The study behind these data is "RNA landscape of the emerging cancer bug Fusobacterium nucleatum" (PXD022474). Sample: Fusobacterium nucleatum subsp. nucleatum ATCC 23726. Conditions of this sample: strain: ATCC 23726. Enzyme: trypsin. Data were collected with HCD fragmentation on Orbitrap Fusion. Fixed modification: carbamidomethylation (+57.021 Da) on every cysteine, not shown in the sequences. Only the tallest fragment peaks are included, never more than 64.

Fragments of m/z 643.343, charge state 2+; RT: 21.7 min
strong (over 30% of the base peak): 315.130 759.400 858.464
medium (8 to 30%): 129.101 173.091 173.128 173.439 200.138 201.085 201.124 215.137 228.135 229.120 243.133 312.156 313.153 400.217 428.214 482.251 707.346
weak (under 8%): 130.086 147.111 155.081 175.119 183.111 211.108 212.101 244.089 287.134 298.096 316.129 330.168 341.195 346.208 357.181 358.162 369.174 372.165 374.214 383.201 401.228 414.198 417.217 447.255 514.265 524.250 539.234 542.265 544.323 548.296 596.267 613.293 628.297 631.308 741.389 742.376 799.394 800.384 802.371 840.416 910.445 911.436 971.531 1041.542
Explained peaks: 147.111 -> y1; 346.208 -> y4; 447.255 -> y5; 548.296 -> y6; 759.400 -> y8; 858.464 -> y9; 201.085 -> b2; 315.130 -> b3; 428.214 -> b4; 129.101 -> y1-H2O; 130.086 -> y1-NH3; 200.138 -> y2-H2O; 201.124 -> y2-NH3; 741.389 -> y8-H2O; 742.376 -> y8-NH3; 173.091 -> a2; 287.134 -> a3; 400.217 -> a4; 212.101 -> internal-PN; 228.135 -> internal-NI; 414.198 -> internal-PNTT
Match: AENIVPNTTGAAK
Estimated confidence: 99%
Calculated mass: 1284.6674 Da; From protein: Glyceraldehyde-3-phosphate dehydrogenase (gap, D5RAR0); Residues: 203-215; Observed mass: 1284.671 Da; Termini: one end was not made by the enzyme; Order not fixed by the main ion series: A1-E2, P6-N7, G10-A12